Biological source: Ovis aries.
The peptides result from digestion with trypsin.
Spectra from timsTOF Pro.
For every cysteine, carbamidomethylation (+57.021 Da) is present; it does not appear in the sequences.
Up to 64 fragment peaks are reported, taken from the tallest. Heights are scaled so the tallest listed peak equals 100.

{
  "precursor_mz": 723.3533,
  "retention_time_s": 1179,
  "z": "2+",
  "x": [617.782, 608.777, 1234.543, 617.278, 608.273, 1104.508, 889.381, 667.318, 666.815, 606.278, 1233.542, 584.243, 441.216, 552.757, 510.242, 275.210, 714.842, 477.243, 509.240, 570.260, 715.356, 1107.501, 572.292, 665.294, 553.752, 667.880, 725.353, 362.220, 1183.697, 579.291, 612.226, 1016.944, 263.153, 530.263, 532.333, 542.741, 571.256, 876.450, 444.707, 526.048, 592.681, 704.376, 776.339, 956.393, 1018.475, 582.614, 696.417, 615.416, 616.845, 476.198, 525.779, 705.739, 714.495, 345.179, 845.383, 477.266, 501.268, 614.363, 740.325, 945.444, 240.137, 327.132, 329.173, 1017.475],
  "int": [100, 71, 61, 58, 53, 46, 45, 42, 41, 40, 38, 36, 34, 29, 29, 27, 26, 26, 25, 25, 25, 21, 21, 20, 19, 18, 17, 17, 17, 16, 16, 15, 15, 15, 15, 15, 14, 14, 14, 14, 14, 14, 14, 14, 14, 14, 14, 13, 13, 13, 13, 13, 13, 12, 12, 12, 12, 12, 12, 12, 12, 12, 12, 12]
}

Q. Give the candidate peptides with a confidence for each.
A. LVESKGFDEYMK - very strong, 99%

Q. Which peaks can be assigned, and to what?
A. 345.179 -> int(ESK); 441.216 -> y3; 509.240 -> y8++; 552.757 -> y9++; 570.260 -> y4; 608.273 -> y10-H2O++; 608.777 -> y10-H2O++ iso1; 617.278 -> y10++; 666.815 -> y11++; 667.318 -> y11++ iso1; 714.842 -> p-NH3++; 876.450 -> b8; 889.381 -> y7; 1017.475 -> y8; 1018.475 -> y8 iso1; 1104.508 -> y9; 1233.542 -> y10

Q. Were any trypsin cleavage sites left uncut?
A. 1, C-terminal to K5.